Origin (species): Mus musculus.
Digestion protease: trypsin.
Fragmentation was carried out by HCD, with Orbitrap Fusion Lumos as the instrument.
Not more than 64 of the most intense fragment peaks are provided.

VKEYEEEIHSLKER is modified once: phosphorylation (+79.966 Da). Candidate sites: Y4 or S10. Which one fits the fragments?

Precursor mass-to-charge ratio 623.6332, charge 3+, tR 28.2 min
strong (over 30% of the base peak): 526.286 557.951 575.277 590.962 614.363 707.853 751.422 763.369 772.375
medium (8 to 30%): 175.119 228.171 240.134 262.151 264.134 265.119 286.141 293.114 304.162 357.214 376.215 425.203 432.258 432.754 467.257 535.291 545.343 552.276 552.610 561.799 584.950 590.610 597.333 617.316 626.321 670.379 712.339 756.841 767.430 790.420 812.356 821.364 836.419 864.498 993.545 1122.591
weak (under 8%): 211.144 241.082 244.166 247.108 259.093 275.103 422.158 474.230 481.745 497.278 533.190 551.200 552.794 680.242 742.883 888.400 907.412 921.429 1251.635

A modification at S10 accounts for y6^2 at 425.203, y5 at 712.339 and b7 at 907.412, whereas one at Y4 does not. The modified residue is S10: VKEYEEEIHS(ph)LKER.

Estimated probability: 99%
Peak identities:
m/z 175.119: y1
m/z 211.144: b2-NH3
m/z 228.171: b2
m/z 241.082: int EE-H2O
m/z 259.093: int EE
m/z 265.119: int EY-CO
m/z 275.103: int EY-H2O
m/z 293.114: int EY
m/z 304.162: y2
m/z 357.214: b3
m/z 376.215: y6-H3PO4^2
m/z 422.158: int EYE
m/z 425.203: y6^2
m/z 432.258: y3
m/z 432.754: y7-H3PO4^2
m/z 481.745: y7^2
m/z 497.278: y8-H3PO4^2
m/z 545.343: y4
m/z 551.200: int EYEE
m/z 561.799: y9-H3PO4^2
m/z 590.610: y13^3
m/z 614.363: y5-H3PO4
m/z 626.321: y10-H3PO4^2
m/z 707.853: y11-H3PO4^2
m/z 712.339: y5
m/z 751.422: y6-H3PO4
m/z 756.841: y11^2
m/z 772.375: y12-H3PO4^2
m/z 812.356: y12-H2O^2
m/z 821.364: y12^2
m/z 836.419: y13-H3PO4^2
m/z 864.498: y7-H3PO4
m/z 907.412: b7
m/z 993.545: y8-H3PO4
m/z 1122.591: y9-H3PO4
m/z 1251.635: y10-H3PO4